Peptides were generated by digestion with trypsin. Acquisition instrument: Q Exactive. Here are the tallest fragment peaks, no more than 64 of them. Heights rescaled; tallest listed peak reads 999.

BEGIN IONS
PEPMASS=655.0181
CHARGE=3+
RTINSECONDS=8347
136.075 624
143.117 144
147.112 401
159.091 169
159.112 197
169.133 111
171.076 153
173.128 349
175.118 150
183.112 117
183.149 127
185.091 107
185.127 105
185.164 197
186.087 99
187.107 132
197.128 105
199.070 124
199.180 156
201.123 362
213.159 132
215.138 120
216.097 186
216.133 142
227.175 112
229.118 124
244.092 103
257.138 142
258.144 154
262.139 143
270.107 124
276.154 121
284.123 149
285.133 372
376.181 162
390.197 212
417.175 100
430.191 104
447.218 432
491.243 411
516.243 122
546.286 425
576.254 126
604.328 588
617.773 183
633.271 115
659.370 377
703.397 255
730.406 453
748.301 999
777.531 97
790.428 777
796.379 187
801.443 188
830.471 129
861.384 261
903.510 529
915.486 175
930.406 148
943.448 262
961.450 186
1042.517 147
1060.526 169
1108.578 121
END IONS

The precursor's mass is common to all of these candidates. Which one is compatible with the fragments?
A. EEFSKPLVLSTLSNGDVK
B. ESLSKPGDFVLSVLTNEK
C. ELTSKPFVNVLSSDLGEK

B = ESLSKPGDFVLSVLTNEK.

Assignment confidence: 0.99
Fragment matches: 147.112 (y1), 199.070 (b2-H2O), 258.144 (y2-H2O), 270.107 (internal PGD), 276.154 (y2), 390.197 (y3), 417.175 (internal PGDF), 491.243 (y4), 516.243 (internal PGDFV), 604.328 (y5), 703.397 (y6), 790.428 (y7), 796.379 (b8-H2O), 903.510 (y8), 943.448 (b9-H2O), 961.450 (b9), 1042.517 (b10-H2O), 1060.526 (b10)
Likely also present: HFSGFGDISTNAAIVANDK, charge 3, m/z 655.32; its peaks: 262.139 (y2), 285.133 (b2), 376.181 (y3), 447.218 (y4), 546.286 (y5), 576.254 (b5), 633.271 (b6), 659.370 (y6), 730.406 (y7), 748.301 (b7), 801.443 (y8), 861.384 (b8), 915.486 (y9)